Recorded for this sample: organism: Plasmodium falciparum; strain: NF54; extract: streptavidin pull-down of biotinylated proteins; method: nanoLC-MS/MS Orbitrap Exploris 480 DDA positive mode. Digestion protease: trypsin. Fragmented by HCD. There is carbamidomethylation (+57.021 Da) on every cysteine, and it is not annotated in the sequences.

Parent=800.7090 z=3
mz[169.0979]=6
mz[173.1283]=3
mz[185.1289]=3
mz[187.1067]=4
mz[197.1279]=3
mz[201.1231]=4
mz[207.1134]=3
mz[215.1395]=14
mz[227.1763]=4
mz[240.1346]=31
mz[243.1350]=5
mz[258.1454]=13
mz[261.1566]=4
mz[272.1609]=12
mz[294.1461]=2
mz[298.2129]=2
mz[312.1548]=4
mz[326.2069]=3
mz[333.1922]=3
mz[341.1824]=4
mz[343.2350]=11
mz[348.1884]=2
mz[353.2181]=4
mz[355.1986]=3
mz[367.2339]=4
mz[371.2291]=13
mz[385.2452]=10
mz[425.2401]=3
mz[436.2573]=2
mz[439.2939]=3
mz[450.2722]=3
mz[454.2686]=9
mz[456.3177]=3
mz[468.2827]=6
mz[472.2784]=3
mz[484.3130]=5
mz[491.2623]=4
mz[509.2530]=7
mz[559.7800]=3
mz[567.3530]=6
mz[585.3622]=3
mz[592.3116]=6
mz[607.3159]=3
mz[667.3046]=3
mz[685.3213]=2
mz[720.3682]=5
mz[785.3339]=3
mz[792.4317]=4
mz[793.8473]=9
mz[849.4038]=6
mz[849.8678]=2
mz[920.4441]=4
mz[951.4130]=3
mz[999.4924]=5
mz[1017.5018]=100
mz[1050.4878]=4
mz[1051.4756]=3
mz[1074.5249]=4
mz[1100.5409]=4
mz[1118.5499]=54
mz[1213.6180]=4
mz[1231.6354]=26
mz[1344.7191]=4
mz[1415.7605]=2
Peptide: EISLLEEPLNENSDSHNMSNK
P(correct): 60%
Fragment assignments: {"215.1395": "a2", "243.1350": "b2", "261.1566": "y2", "312.1548": "b3-H2O", "348.1884": "y3", "425.2401": "b4-H2O", "785.3339": "y14-NH3^2", "793.8473": "y14^2", "849.8678": "y15-NH3^2"}
Further peaks fit a co-eluting peptide: VSALLTPAEQTGTWK (2+), giving b2 187.1067, b3 258.1454, y2 333.1922, b4 371.2291, b5 484.3130, y4 491.2623, b6 585.3622, y5 592.3116, y6 720.3682, y8 920.4441, y9 1017.5018, y10 1118.5499, y11 1231.6354, y12 1344.7191, y13 1415.7605